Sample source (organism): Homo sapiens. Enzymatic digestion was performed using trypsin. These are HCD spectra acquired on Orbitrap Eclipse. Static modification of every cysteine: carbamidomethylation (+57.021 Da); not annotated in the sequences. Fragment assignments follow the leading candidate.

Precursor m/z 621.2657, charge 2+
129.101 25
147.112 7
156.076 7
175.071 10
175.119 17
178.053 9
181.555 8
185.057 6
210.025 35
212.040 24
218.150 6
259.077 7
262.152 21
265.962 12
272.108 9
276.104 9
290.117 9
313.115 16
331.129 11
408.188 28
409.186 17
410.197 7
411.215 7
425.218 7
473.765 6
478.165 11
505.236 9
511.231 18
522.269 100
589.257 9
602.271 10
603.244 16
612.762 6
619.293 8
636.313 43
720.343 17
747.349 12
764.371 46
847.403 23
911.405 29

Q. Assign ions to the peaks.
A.
175.071  a2
175.119  y1
185.057  b2-H2O
262.152  y2
276.104  int QM[Oxidation]
313.115  b3-H2O
331.129  b3
408.188  y3-NH3
425.218  y3
478.165  b4
505.236  y4-NH3
511.231  y8-H2O²⁺
522.269  y4
612.762  prec-NH3²⁺
619.293  y5-NH3
636.313  y5
747.349  y6-NH3
764.371  y6
847.403  y7-CH4SO
911.405  y7

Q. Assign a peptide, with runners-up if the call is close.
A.
- DSQM[Oxidation]QNPYSR (confidence 99%)

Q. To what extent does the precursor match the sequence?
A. Expected m/z 621.2644; deviation +2.1 ppm.

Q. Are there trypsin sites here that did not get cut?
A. No.